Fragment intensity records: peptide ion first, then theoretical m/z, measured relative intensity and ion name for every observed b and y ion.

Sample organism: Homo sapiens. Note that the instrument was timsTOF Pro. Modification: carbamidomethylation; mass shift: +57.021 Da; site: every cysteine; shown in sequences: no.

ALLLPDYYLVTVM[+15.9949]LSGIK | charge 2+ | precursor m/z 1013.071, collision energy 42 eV
#1 298.213 = 1.000 b3
#2 317.218 = 0.298 y3
#3 404.250 = 0.379 y4
#4 411.297 = 0.608 b4
#5 517.334 = 0.043 y5
#6 664.370 = 0.294 y6
#7 763.438 = 0.319 y7
#8 786.440 = 0.234 b7
#9 864.486 = 0.319 y8
#10 949.503 = 0.183 b8
#11 963.554 = 0.145 y9
#12 1076.638 = 0.102 y10
#13 1239.702 = 0.255 y11
#14 1614.845 = 0.196 y14

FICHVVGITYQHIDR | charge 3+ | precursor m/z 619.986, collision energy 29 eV
#1 290.146 = 0.376 y2
#2 403.230 = 0.230 y3
#3 421.190 = 0.208 b3
#4 463.749 = 0.091 b8^2+
#5 466.733 = 0.478 y7^2+
#6 514.273 = 0.467 b9^2+
#7 523.275 = 0.325 y8^2+
#8 540.289 = 1.000 y4
#9 551.786 = 0.507 y9^2+
#10 558.249 = 0.241 b4
#11 601.320 = 0.559 y10^2+
#12 650.854 = 0.394 y11^2+
#13 657.318 = 0.204 b5
#14 659.834 = 0.391 b11^2+
#15 668.347 = 0.358 y5
#16 719.383 = 0.438 y12^2+
#17 728.364 = 0.339 b12^2+
#18 756.386 = 0.339 b6
#19 799.399 = 0.372 y13^2+
#20 813.408 = 0.241 b7
#21 831.411 = 0.431 y6
#22 926.492 = 0.285 b8
#23 932.458 = 0.208 y7
#24 1027.539 = 0.296 b9
#25 1045.542 = 0.361 y8
#26 1102.564 = 0.237 y9
#27 1190.603 = 0.266 b10
#28 1201.632 = 0.120 y10

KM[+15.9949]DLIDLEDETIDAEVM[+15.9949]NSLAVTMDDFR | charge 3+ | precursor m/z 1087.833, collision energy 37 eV
#1 552.241 = 0.287 y4
#2 683.282 = 0.597 y5
#3 716.847 = 1.000 b12^2+
#4 774.361 = 0.508 b13^2+
#5 784.329 = 0.652 y6
#6 845.444 = 0.243 b7
#7 857.892 = 0.453 y15^2+
#8 874.401 = 0.470 b15^2+
#9 883.398 = 0.453 y7
#10 923.935 = 0.321 b16^2+
#11 954.435 = 0.061 y8
#12 1054.474 = 0.437 b18^2+
#13 1067.519 = 0.575 y9
#14 1097.990 = 0.365 b19^2+
#15 1154.532 = 0.276 b20^2+
#16 1154.551 = 0.249 y10
#17 1190.051 = 0.425 b21^2+
#18 1218.556 = 0.127 b10
#19 1415.629 = 0.337 y12